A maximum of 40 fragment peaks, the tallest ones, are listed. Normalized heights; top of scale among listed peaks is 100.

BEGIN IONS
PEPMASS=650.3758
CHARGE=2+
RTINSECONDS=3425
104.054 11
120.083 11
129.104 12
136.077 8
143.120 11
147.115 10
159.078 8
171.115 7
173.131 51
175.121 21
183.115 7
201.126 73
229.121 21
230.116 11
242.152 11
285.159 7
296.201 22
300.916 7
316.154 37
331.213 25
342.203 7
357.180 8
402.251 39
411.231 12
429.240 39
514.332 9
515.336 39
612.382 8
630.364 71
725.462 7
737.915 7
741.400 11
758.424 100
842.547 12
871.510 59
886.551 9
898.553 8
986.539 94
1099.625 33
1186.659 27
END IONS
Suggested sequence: LSLDLQDIAGVR
Confidence: high, 99%
Not ruled out: -
Theoretical neutral mass: 1298.7194 Da | Share of listed intensity explained: 83% | Cleavages seen: 10 of 11 | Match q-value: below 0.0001
What each peak is: 173.13 a2, 175.12 y1, 183.12 b2-H2O, 201.13 b2, 229.12 internal LD, 242.15 internal LQ, 296.20 b3-H2O, 316.15 internal SLD, 331.21 y3, 357.18 internal DLQ, 402.25 y4, 411.23 b4-H2O, 429.24 b4, 515.34 y5, 630.36 y6, 741.40 y7-NH3, 758.42 y7, 871.51 y8, 986.54 y9, 1099.63 y10, 1186.66 y11

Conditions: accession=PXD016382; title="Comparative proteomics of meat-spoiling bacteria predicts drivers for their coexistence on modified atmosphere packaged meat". Recorded for this sample: material: bacterial cells; medium: meat simulation medium; time: exponential growth phase. Proteolysis was carried out with trypsin. Spectra were acquired by HCD fragmentation; the instrument was Q Exactive HF-X.